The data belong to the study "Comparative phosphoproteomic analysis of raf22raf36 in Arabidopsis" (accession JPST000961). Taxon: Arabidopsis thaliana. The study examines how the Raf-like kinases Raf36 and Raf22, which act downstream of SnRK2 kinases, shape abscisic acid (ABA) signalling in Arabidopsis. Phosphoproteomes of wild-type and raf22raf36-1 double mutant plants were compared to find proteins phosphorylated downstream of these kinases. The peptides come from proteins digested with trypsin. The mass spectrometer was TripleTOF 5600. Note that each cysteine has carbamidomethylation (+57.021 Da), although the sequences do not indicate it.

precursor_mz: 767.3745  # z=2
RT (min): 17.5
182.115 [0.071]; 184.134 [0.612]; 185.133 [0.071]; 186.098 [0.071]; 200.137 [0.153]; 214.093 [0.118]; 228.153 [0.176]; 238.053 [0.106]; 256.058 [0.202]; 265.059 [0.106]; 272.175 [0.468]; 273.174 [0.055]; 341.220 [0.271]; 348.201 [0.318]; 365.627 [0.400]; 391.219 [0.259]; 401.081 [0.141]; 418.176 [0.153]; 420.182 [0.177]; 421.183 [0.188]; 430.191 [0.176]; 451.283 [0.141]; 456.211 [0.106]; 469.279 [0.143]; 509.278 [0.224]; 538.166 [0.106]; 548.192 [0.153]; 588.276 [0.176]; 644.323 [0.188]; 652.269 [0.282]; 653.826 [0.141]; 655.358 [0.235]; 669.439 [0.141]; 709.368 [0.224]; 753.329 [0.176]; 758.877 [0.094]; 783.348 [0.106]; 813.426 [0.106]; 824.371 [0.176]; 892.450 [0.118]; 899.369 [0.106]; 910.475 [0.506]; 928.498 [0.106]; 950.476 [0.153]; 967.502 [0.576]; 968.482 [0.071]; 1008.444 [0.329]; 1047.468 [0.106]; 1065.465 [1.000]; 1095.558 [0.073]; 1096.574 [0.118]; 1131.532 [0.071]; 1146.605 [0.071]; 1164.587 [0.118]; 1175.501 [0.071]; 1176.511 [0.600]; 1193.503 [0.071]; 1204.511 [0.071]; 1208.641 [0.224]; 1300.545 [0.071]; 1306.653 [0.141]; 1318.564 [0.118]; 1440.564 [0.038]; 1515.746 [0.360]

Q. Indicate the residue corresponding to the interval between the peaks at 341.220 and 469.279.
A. The residue matching the gap of 128.059 is glutamine (Q), residue mass 128.059.

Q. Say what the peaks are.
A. 200.137 a2 | 265.059 internal S[Phospho]P | 272.175 y2 | 341.220 b3 | 456.211 y8++ | 469.279 b4 | 509.278 b5-NH3 | 652.269 y5 | 655.358 y6-H3PO4 | 753.329 y6 | 758.877 parent-NH3++ | 813.426 y8-H3PO4 | 824.371 y7 | 910.475 y9-H3PO4 | 967.502 y10-H3PO4 | 1008.444 y9 | 1047.468 y10-H2O | 1065.465 y10 | 1095.558 b11 | 1164.587 b12-H3PO4 | 1175.501 y11-H2O | 1176.511 y11-NH3 | 1208.641 y12-H3PO4

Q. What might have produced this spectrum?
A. QVLQGPSATVNS[Phospho]PR
How sure: 98%
Also possible: none in contention

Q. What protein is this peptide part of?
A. Eukaryotic translation initiation factor 4G (EIF4G, Q76E23), residues 1518 to 1531 (other genes whose proteins hold it: 3).

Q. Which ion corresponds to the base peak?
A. You are looking at y10 at m/z 1065.465, which corresponds to the last 10 residues (GPSATVNSPR), charge 1+.